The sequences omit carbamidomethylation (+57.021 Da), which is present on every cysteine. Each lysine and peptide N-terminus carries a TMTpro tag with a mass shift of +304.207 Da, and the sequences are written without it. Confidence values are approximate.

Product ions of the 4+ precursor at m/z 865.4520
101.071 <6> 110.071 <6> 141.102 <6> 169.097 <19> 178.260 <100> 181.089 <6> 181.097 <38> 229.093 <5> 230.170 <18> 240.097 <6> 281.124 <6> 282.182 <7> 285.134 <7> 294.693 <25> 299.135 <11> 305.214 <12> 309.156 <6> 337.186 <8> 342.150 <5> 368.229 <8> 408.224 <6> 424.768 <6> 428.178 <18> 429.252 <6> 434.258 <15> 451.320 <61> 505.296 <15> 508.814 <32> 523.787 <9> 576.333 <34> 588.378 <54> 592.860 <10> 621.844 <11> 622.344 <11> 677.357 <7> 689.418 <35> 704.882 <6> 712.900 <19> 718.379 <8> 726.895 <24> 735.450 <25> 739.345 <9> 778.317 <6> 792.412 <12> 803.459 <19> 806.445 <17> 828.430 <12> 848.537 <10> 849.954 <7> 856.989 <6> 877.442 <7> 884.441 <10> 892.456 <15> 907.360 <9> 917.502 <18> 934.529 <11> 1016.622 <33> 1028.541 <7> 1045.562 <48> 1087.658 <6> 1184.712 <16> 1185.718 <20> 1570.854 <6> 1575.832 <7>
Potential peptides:
1. EAALNNQPM[Oxidation]QVMAEPSNEPAPALFHK | about even, 50%
2. EAALNNQPMQVM[Oxidation]AEPSNEPAPALFHK | about even, 50%
The peaks do not settle the modification site.
Protein: Histone-lysine N-methyltransferase Smyd1 (Smyd1, P97443)
Position in protein: 463-488
Peak annotations for the first candidate:
451.32 y1
588.38 y2
294.69 y2^2+
735.45 y3
368.23 y3^2+
848.54 y4
424.77 y4^2+
1016.62 y6
508.81 y6^2+
1087.66 y7
1184.71 y8
592.86 y8^2+
806.45 y12^2+
434.26 b1
505.30 b2
576.33 b3
689.42 b4
803.46 b5
917.50 b6
1045.56 b7
1028.54 b7-NH3
141.10 internal PA-CO
169.10 internal PA
229.09 internal NN
281.12 internal PSN-H2O
282.18 internal PAL
285.13 internal FH
299.14 internal PSN
337.19 internal PAPA
428.18 internal EPSN
429.25 internal PALF
101.07 imm Q
110.07 imm H
305.21 tag ion
1185.72 y8 isotope

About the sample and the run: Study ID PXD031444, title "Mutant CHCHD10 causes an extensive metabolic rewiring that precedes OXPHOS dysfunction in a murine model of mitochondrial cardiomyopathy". Derived from Mus musculus. Sample details: material: heart. Digestion enzyme: trypsin. Recorded with HCD fragmentation (instrument: Orbitrap Fusion Lumos).